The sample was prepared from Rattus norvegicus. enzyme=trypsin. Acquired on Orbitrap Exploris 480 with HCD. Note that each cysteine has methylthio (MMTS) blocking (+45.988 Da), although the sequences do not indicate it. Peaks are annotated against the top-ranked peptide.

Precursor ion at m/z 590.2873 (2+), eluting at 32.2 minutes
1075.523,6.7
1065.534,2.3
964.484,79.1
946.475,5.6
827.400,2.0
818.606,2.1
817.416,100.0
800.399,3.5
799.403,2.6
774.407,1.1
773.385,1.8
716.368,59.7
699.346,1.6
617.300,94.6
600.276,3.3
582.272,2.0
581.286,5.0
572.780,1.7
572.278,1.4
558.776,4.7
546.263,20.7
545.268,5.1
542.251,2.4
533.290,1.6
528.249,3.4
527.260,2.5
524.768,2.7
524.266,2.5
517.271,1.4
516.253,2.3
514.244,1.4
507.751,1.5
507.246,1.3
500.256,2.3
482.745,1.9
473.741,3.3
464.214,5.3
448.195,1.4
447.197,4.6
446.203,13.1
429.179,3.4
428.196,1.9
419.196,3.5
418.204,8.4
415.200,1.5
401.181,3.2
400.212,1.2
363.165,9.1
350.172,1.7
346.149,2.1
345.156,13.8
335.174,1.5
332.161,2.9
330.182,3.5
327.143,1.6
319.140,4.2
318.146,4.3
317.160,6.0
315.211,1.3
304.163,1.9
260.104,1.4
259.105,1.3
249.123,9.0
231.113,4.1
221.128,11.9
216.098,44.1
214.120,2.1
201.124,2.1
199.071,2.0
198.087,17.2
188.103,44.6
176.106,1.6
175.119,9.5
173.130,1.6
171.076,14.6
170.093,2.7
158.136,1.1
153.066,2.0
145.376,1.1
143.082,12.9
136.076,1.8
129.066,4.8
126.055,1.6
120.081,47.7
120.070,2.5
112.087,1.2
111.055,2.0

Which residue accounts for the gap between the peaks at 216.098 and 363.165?
Between the peaks lies a gap of 147.067, matching phenylalanine (F), for which the residue mass is 147.068.

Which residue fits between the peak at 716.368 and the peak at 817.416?
The gap amounts to 101.048; the matching residue is threonine (T) at residue mass 101.048.

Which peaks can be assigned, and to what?
  112.087 immonium R-NH3
  120.081 immonium F
  173.130 TV-CO internal
  175.119 y1+
  188.103 a2+
  198.087 b2-H2O+
  199.071 b2-NH3+
  201.124 TV internal
  216.098 b2+
  221.128 TF-CO internal
  231.113 TF-H2O internal
  249.123 TF internal
  304.163 y2+
  335.174 a3+
  345.156 b3-H2O+
  350.172 y6-NH3++
  363.165 b3+
  401.181 y3-NH3+
  418.204 y3+
  446.203 b4-H2O+
  464.214 b4+
  473.741 y8-H2O++
  482.745 y8++
  524.266 y9-H2O++
  524.768 y9-H2O++ M+1
  528.249 y4-H2O+
  545.268 b5-H2O+
  546.263 y4+
  581.286 precursor-H2O++
  600.276 y5-NH3+
  617.300 y5+
  699.346 y6-NH3+
  716.368 y6+
  799.403 y7-H2O+
  817.416 y7+
  946.475 y8-H2O+
  964.484 y8+
  1065.534 y9+

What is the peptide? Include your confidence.
NTFTVAQNER 90%